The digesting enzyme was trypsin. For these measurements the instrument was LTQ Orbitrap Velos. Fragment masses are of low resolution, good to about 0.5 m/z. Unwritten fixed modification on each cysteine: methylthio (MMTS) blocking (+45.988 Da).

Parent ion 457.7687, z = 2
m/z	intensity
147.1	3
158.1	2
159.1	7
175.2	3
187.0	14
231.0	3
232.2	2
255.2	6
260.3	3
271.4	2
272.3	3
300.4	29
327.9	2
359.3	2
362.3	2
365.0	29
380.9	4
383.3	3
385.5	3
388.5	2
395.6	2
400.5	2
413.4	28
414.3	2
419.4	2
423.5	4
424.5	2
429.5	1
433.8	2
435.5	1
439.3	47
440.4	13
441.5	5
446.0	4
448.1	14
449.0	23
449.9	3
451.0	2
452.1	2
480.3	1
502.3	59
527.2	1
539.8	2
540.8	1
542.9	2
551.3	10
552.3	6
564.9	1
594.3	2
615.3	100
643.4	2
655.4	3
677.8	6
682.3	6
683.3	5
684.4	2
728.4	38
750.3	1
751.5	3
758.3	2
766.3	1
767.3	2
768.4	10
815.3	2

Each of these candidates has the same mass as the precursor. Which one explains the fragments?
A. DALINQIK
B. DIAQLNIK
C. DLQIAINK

A. Ion matches (b and y): 14 for A, 7 for B and 3 for C.

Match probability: 99%
Explained peaks:
147.1,y1
159.1,a2
187.0,b2
260.3,y2
365.0,y6++
413.4,b4
414.3,b4 13C
449.0,parent-H2O++
502.3,y4
527.2,b5
615.3,y5
655.4,b6
728.4,y6
751.5,b7-NH3
768.4,b7